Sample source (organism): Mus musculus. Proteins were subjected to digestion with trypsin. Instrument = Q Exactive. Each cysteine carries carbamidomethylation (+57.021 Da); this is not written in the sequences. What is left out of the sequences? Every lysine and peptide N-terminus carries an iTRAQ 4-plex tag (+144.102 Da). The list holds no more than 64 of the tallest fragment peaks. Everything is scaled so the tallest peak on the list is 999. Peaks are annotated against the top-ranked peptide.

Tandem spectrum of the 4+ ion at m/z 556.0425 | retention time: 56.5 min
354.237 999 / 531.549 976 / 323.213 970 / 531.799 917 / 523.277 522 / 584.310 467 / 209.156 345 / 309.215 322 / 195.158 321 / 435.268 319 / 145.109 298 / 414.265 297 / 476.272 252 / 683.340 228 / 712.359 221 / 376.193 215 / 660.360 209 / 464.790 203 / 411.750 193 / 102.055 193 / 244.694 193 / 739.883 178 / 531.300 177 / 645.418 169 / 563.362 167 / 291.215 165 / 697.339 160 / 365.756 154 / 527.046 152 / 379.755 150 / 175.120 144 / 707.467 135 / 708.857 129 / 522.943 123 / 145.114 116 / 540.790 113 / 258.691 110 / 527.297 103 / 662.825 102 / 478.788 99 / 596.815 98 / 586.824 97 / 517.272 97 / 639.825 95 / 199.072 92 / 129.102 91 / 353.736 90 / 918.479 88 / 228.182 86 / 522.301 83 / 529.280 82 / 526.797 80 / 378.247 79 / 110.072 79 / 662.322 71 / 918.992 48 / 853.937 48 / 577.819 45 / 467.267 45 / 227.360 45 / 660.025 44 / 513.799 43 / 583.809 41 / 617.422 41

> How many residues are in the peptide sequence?
Residues: 14.

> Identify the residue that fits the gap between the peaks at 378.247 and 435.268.
With a residue mass of 57.021, glycine (G) matches the gap of 57.021.

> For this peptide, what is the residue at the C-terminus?
K (lysine).

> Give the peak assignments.
y1 at 291.22 | y2 at 378.25 | y3 at 435.27 | y4 at 707.47 | y4++ at 354.24 | y5++ at 411.75 | y6++ at 476.27 | y7++ at 540.79 | y8++ at 584.31 | b1++ at 209.16 | b2++ at 258.69 | b3 at 645.42 | b3++ at 323.21 | b4++ at 379.76 | y6-H2O++ at 467.27 | y9-H2O++ at 639.83 | y10-H3PO4++ at 683.34 | y11-H3PO4++ at 739.88 | y13-H3PO4++ at 853.94 | b5-H3PO4++ at 414.27 | b6-H3PO4++ at 478.79 | b7-H3PO4++ at 522.30 | b8-H3PO4++ at 586.82 | b10-H3PO4++ at 708.86 | a3 at 617.42 | precursor-H3PO4++++ at 531.55 | int(EDK) at 517.27 | imm. E at 102.06 | whole tag at 145.11 | precursor-H3PO4++++ 13C at 531.80

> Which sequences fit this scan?
KVELS[+79.9663]ESEEDKGSK (confidence 98%)

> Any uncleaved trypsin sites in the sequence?
The peptide has 2, after K1 and K11.

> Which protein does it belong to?
Serine/arginine repetitive matrix protein 1 (Srrm1, Q52KI8), residues 457 to 470.